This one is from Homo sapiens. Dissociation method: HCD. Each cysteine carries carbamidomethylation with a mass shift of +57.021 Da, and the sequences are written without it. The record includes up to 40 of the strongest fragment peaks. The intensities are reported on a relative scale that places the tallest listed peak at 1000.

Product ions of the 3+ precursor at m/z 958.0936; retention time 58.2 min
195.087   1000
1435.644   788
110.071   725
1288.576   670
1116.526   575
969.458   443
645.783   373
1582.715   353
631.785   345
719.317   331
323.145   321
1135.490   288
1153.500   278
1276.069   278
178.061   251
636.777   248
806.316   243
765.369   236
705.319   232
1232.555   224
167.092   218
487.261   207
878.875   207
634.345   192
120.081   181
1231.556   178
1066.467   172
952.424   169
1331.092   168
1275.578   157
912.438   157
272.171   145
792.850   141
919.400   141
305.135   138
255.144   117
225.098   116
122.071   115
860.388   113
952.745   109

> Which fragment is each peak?
272.171 y2 +PR, 487.261 y5 +GGT, 765.369 y7 +MF, 912.438 y8 +F, 969.458 y9 +G, 1116.526 y10 +F, 1231.556 y11 +D, 1288.576 y12 +G, 1435.644 y13 +F, 1582.715 y14 +F, 860.388 y15 2+ +H, 195.087 b2 +GH, 323.145 b3 +Q, 806.316 b8, 919.400 b9 +I, 1066.467 b10 +F, 1153.500 b11 +S, 645.783 b12 2+ +H, 719.317 b13 2+ +F, 792.850 b14 2+ +F, 878.875 b16 2+ +GD, 255.144 y2-NH3, 1331.092 y24-NH3 2+, 305.135 b3-H2O, 1135.490 b11-H2O, 636.777 b12-H2O 2+, 167.092 a2, 225.098 int(SH), 110.071 imm(H), 120.081 imm(F), 1232.555 y11 isotope

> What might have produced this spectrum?
GHQSSHGDIFSHFFGDFGFMFGGTPR
How sure: secure, 99%

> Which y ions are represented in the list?
y2, y5, y7, y8, y9, y10, y11, y12, y13, y14 and y15.